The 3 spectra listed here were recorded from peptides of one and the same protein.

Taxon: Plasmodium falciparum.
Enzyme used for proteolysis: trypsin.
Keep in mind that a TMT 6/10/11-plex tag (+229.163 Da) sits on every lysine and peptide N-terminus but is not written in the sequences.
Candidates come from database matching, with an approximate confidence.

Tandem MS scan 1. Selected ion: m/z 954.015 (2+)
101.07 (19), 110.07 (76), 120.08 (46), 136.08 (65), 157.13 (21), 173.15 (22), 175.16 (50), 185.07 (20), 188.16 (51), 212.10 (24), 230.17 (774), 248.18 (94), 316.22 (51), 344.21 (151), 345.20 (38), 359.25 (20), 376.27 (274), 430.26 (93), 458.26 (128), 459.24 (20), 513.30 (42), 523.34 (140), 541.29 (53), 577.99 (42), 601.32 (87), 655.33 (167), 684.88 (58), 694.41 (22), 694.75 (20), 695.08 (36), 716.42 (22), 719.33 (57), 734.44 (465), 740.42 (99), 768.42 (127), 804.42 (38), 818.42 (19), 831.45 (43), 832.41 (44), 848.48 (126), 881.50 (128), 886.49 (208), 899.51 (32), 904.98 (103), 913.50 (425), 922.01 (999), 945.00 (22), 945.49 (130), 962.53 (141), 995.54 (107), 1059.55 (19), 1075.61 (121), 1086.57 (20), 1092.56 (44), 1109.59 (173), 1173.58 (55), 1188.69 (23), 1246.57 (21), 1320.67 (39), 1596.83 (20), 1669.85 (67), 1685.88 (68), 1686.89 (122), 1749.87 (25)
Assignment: NNM[Oxidation]NILNNPNFK
Confidence: 99%
What each peak is: 120.08 (imm. F), 230.17 (whole tag), 316.22 (a1), 344.21 (b1), 359.25 (y1-NH3), 376.27 (y1), 430.26 (a2), 458.26 (b2), 523.34 (y2), 541.29 (b3-CH4SO), 655.33 (b4-CH4SO), 719.33 (b4), 734.44 (y4), 768.42 (b5-CH4SO), 804.42 (a5), 831.45 (y5-NH3), 832.41 (b5), 848.48 (y5), 881.50 (b6-CH4SO), 922.01 (prec-CH4SO^2+), 945.00 (prec-H2O^2+), 945.49 (b6), 962.53 (y6), 995.54 (b7-CH4SO), 1059.55 (b7), 1075.61 (y7), 1109.59 (b8-CH4SO), 1173.58 (b8), 1188.69 (y8)

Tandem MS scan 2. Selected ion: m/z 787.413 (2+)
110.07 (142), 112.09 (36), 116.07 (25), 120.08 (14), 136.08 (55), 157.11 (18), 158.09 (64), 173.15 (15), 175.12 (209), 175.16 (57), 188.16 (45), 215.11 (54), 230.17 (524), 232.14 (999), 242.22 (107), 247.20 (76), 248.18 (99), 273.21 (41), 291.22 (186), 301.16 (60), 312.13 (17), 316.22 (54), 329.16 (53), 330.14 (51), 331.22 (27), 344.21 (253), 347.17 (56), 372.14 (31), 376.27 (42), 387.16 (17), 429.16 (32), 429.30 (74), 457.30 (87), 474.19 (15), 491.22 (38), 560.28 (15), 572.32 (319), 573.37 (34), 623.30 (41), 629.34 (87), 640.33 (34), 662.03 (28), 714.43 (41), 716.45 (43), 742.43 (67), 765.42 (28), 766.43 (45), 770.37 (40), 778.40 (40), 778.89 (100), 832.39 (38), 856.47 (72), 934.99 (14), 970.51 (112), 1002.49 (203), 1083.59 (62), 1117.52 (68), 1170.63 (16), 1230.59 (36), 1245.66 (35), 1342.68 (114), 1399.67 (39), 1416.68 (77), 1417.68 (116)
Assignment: NIDGLNNISGN[Deamidated]GR
Confidence: 99%
What each peak is: 112.09 (imm. R-NH3), 157.11 (y1-H2O), 158.09 (y1-NH3), 175.12 (y1), 215.11 (y2-NH3), 230.17 (whole tag), 232.14 (y2), 316.22 (a1), 329.16 (y3-H2O), 330.14 (y3-NH3), 344.21 (b1), 347.17 (y3), 387.16 (y4-NH3), 429.30 (a2), 457.30 (b2), 474.19 (y5-NH3), 491.22 (y5), 572.32 (b3), 629.34 (b4), 714.43 (a5), 742.43 (b5), 778.40 (prec-H2O^2+), 778.89 (prec-NH3^2+), 832.39 (y8), 856.47 (b6), 970.51 (b7), 1002.49 (y10), 1083.59 (b8), 1117.52 (y11), 1170.63 (b9), 1342.68 (b11)

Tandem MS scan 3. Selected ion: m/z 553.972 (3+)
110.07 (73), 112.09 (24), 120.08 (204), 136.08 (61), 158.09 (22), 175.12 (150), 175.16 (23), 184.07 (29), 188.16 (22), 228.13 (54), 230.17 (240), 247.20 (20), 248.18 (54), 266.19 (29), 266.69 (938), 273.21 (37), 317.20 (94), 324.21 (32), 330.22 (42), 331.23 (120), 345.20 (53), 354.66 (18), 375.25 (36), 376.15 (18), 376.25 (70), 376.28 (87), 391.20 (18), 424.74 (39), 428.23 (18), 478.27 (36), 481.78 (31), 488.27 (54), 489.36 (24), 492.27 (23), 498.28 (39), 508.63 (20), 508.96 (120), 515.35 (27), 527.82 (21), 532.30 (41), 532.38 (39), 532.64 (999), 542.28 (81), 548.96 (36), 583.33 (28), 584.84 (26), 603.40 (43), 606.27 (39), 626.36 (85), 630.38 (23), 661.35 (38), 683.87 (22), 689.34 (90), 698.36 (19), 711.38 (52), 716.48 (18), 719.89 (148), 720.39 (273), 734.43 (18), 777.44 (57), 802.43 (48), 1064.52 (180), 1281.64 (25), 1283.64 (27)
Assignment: DM[Oxidation]NFLFDKR
Confidence: 99%
What each peak is: 112.09 (imm. R-NH3), 120.08 (imm. F), 158.09 (y1-NH3), 175.12 (y1), 230.17 (whole tag), 266.69 (y2^2+), 317.20 (a1), 324.21 (y3^2+), 345.20 (b1), 428.23 (b2-CH4SO), 515.35 (y2-NH3), 527.82 (y6^2+), 532.38 (y2), 532.64 (prec-CH4SO^3+), 542.28 (b3-CH4SO), 584.84 (y7^2+), 606.27 (b3), 630.38 (y3-NH3), 689.34 (b4-CH4SO), 777.44 (y4-NH3), 802.43 (b5-CH4SO), 1064.52 (b7-CH4SO)

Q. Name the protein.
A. Putative E3 ubiquitin-protein ligase protein PFF1365c (PFF1365c, C6KTB7).